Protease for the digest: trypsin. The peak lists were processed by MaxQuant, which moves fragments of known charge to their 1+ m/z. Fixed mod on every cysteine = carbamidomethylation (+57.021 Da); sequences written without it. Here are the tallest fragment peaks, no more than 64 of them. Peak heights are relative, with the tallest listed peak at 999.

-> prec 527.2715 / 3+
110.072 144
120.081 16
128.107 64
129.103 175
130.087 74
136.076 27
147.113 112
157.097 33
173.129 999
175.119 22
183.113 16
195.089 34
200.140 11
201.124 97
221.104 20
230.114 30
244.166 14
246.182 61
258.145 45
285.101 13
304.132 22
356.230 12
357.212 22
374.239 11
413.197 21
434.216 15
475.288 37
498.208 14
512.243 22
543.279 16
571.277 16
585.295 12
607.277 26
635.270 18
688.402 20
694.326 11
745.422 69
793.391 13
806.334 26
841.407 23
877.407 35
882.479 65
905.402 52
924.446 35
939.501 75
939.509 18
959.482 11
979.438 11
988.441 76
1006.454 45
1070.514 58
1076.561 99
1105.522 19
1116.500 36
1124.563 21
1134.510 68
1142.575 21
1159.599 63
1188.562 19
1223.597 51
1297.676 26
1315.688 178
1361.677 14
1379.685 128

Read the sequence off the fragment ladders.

Neutral precursor mass: 1578.793 Da, from m/z 527.2715 at charge 3+.

y ladder from the C-terminus, baseline water + proton = 19.018:
y1 147.113: +128.095 = K
y2 246.182: +99.069 = V
y3 374.239: +128.057 = Q
y4 475.288: +101.049 = T
y ion 688.402: +213.114 = possibly G + R, or N + V (order not shown)
y ion 745.422: +57.020 = G
y ion 882.479: +137.057 = H
y ion 939.501: +57.022 = G
y ion 1076.561: +137.060 = H
y ion 1223.597: +147.036 = M(+15.99)
y ion 1379.685: +156.088 = possibly R, or G + V (order not shown)
From the last y ion to the intact peptide (MH+): 200.11 = possibly L/I + S, or T + V (order not shown)

b series read N-terminus first; origin at a proton (1.007):
b2 201.124: +200.117 = possibly L/I + S, or T + V (order not shown)
b3 258.145: +57.021 = G
b4 357.212: +99.067 = V
b ion 1006.454: +649.242 = a gap (residues unknown)
b ion 1105.522: +99.068 = V

Given the precursor mass, the b ion at 1006.454 and the y ion at 688.402 break bonds that are 114.05 apart: maybe N, or G + G

That gives (200.117 Da)GVM(ox)HGHG(114.05 Da)VTQVK; these steps do not settle the rest.

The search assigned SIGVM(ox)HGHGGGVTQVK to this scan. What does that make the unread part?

200.117 Da is SI, whose residues add up to 200.116.
114.05 Da is GG, whose residues add up to 114.043.
Calculated mass 1578.794 Da; observed 1578.793 Da.

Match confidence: firm, 99%
Ions assigned: 110.072: Imm-H | 129.103: y1-H2O | 130.087: y1-NH3 | 147.113: y1 | 157.097: internal GV | 173.129: a2 | 183.113: b2-H2O | 195.089: internal HG | 201.124: b2 | 230.114: internal TQ | 246.182: y2 | 258.145: b3 | 285.101: internal M(ox)H | 304.132: internal GVM(ox) | 356.230: y3-H2O | 357.212: b4 | 374.239: y3 | 475.288: y4 | 688.402: y7 | 745.422: y8 | 882.479: y9 | 939.501: y10 | 988.441: b11-H2O | 1006.454: b11 | 1076.561: y11 | 1105.522: b12 | 1142.575: b13-CH4SO | 1159.599: y12-CH4SO | 1188.562: b13-H2O | 1223.597: y12 | 1315.688: y14-CH4SO | 1361.677: y14-H2O | 1379.685: y14